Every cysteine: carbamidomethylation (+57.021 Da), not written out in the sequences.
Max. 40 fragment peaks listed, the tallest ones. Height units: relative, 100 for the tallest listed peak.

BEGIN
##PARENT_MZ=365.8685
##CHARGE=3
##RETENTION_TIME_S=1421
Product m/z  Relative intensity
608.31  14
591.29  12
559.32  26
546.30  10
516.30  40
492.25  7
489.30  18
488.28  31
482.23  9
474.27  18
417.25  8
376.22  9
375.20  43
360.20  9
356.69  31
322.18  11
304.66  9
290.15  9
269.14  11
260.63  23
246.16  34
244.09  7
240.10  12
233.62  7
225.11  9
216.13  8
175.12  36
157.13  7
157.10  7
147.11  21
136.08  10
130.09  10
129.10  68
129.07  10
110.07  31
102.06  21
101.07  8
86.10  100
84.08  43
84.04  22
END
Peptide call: KAHEAALEAR (confident, 99%)
Mods: none | Elemental formula: C46H78N16O15 | Monoisotopic mass: 1094.5833 Da | Intensity explained: 59% | Protein match: ELKS/Rab6-interacting/CAST family member 1 (ERC1, Q8IUD2)
Matched peaks: imm E-18 (84.04), imm K-17 (84.08), imm L/I (86.10), imm E (102.06), imm H (110.07), y1 (175.12), b4-17^2+ (225.11), b4^2+ (233.62), y2 (246.16), b5-17^2+ (260.63), b5^2+ (269.14), b6^2+ (304.66), precursor-17^3+ (360.20), y3 (375.20), y4 (488.28), y5 (559.32), b6-17 (591.29), b6 (608.31)

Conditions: Sample source (organism): Homo sapiens. Conditions of this sample: material: glioblastoma cell line cells. Note that fragmentation was by HCD.